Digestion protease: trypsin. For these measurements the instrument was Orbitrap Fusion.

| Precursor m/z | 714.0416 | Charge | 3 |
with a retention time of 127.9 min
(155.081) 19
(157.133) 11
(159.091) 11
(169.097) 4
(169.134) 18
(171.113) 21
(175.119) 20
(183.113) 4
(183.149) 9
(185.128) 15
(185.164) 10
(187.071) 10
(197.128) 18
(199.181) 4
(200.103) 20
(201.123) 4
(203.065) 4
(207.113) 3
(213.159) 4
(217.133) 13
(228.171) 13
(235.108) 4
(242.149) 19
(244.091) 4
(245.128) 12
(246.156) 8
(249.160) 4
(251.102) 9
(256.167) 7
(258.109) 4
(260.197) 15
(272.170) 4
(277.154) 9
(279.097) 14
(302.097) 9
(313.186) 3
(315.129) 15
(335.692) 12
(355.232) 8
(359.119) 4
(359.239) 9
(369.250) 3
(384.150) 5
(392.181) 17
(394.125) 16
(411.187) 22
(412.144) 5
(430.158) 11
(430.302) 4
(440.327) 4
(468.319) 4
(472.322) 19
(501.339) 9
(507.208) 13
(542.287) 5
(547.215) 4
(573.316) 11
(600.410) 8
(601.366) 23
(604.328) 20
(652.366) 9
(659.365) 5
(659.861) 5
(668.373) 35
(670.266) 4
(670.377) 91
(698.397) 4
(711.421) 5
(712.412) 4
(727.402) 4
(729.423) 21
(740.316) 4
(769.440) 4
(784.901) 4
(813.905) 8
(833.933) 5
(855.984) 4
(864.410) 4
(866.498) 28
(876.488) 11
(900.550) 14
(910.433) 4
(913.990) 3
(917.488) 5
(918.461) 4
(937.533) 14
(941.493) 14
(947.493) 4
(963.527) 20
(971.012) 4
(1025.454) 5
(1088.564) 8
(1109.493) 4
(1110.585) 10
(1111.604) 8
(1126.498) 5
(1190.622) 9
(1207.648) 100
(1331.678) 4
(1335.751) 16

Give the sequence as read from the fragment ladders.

The 3+ precursor ion, m/z 714.0416, has neutral mass 2139.103 Da.

y ladder (C-terminus first), start = water + proton (19.018):
y1 175.119: +156.101 = R
y2 246.156: +71.037 = A
y3 359.239: +113.083 = L/I
y4 472.322: +113.083 = L/I
y5 601.366: +129.044 = E
y6 729.423: +128.057 = Q
y7 876.488: +147.065 = F
y8 963.527: +87.039 = S
y9 1110.585: +147.058 = F
y10 1207.648: +97.063 = P
y11 1335.751: +128.103 = K
From: last y ion; to: whole peptide (MH+); difference: 804.36 = an open gap

b ladder as read from the N-terminus, with a proton (1.007) as the base:
b 200.103: +199.096 = a gap (could be A + Q, in either order)
b 315.129: +115.026 = D
b 430.158: +115.029 = D

b 430.158 plus y 1335.751 differs from the neutral mass plus two protons by 375.21 = an open gap

So far the sequence reads <199.096>DD<375.21>KPFSFQELLAR, with masses in place of the unread parts. L = Leu or Ile.

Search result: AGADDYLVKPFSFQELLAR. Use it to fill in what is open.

AGA weighs 199.096, for the gap of 199.096.
YLV weighs 375.216, for the gap of 375.21.
Its calculated mass is 2139.100 Da, and the precursor gives 2139.103.

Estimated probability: 99%
Peak identities:
* 175.119 = y1+
* 200.103 = b3+
* 244.091 = GAD internal
* 246.156 = y2+
* 302.097 = ADD internal
* 315.129 = b4+
* 359.119 = GADD internal
* 359.239 = y3+
* 392.181 = DYL internal
* 394.125 = DDY internal
* 412.144 = b5-H2O+
* 430.158 = b5+
* 472.322 = y4+
* 507.208 = DDYL internal
* 601.366 = y5+
* 604.328 = y10++
* 659.365 = y11-H2O++
* 659.861 = y11-NH3++
* 668.373 = y11++
* 711.421 = y6-H2O+
* 729.423 = y6+
* 855.984 = y14++
* 876.488 = y7+
* 963.527 = y8+
* 971.012 = y16++
* 1110.585 = y9+
* 1190.622 = y10-NH3+
* 1207.648 = y10+
* 1335.751 = y11+
Further peaks fit a co-eluting peptide: VAALLSGDVDFIAPVPPTDLK, 3+, precursor 713.40. Ions: b2+ 171.113, b3+ 242.149, y2+ 260.197, b4+ 355.232, b5+ 468.319, y6+ 670.377, b8+ 727.402, y7+ 769.440, y8+ 866.498, y9+ 937.533, b10+ 941.493, b11+ 1088.564